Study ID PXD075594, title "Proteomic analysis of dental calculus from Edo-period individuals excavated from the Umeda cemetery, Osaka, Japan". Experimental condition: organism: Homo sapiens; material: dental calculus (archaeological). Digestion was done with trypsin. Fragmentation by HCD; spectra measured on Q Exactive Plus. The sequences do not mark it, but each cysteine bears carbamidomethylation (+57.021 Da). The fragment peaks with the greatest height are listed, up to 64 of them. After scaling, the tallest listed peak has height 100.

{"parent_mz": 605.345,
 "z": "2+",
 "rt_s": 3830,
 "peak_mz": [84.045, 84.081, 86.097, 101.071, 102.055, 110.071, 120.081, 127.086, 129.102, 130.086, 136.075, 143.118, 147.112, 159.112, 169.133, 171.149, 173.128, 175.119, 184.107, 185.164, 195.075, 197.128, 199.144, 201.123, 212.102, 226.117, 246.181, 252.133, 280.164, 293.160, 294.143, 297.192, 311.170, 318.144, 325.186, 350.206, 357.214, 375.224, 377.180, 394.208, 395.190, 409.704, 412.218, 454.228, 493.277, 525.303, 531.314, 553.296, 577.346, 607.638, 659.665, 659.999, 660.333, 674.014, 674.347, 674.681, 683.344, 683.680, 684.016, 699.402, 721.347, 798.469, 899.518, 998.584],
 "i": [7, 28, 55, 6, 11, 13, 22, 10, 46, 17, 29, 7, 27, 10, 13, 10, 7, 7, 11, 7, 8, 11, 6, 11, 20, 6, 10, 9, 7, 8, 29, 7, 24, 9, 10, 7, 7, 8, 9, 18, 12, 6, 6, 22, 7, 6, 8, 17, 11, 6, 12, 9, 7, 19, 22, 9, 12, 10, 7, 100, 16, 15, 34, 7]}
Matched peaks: 147.11 is y1, 246.18 is y2, 375.22 is y3, 531.31 is y5, 699.40 is y7, 350.21 is y7++, 798.47 is y8, 899.52 is y9, 998.58 is y10, 212.10 is b2, 311.17 is b3, 412.22 is b4, 129.10 is y1-H2O, 130.09 is y1-NH3, 357.21 is y3-H2O, 195.08 is b2-NH3, 293.16 is b3-H2O, 294.14 is b3-NH3, 394.21 is b4-H2O, 395.19 is b4-NH3, 493.28 is b5-H2O, 184.11 is a2, 169.13 is internal PV-CO, 173.13 is internal VT-CO, 197.13 is internal PV, 201.12 is internal VT, 226.12 is internal PAG, 325.19 is internal VPAG, 454.23 is internal PAGVE, 553.30 is internal PAGVEV, 84.05 is imm E-H2O, 84.08 is imm K-NH3, 102.06 is imm E
Plausible peptides:
1. NPVTVPAGVEVK, almost certain, 99%
PTMs: none
Neutral mass: 1208.675 Da